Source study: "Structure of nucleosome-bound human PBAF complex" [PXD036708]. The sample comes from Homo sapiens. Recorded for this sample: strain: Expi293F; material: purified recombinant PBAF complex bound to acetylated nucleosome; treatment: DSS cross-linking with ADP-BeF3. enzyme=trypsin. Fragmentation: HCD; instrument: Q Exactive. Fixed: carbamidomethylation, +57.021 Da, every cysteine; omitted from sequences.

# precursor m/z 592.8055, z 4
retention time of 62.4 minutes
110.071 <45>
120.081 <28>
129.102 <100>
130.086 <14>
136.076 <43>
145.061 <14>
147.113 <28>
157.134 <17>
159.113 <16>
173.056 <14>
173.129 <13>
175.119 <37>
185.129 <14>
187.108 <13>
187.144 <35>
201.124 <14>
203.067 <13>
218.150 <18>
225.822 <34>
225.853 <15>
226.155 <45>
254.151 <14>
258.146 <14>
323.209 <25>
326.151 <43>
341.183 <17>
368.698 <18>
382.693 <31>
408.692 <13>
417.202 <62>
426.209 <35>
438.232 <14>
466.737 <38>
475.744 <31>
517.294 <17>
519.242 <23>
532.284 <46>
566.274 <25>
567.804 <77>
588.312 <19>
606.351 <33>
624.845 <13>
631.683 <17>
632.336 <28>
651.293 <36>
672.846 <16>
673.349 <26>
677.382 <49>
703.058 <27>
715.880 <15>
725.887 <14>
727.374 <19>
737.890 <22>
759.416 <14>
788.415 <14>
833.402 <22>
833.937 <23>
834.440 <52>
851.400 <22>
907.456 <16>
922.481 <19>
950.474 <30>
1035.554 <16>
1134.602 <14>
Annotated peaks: {"110.071": "immonium H", "129.102": "y1-H2O", "130.086": "y1-NH3", "147.113": "y1", "157.134": "internal LA-CO", "159.113": "internal SV-CO", "185.129": "internal LA", "187.108": "internal SV", "201.124": "y2-NH3", "218.150": "y2", "326.151": "b5^2", "382.693": "b6^2", "417.202": "b7-H2O^2", "426.209": "b7^2", "466.737": "b8-H2O^2", "475.744": "b8^2", "519.242": "b4-H2O", "532.284": "b9^2", "567.804": "b10^2", "606.351": "y6", "651.293": "b5", "677.382": "y7", "788.415": "y8-H2O", "833.402": "b7-H2O", "922.481": "a8", "950.474": "b8", "1134.602": "b10"}
Peptide call: RHENNLSVLAISN(-17.03)MEASSTLAK
Match probability: 35%
Neutral mass: 2367.193 Da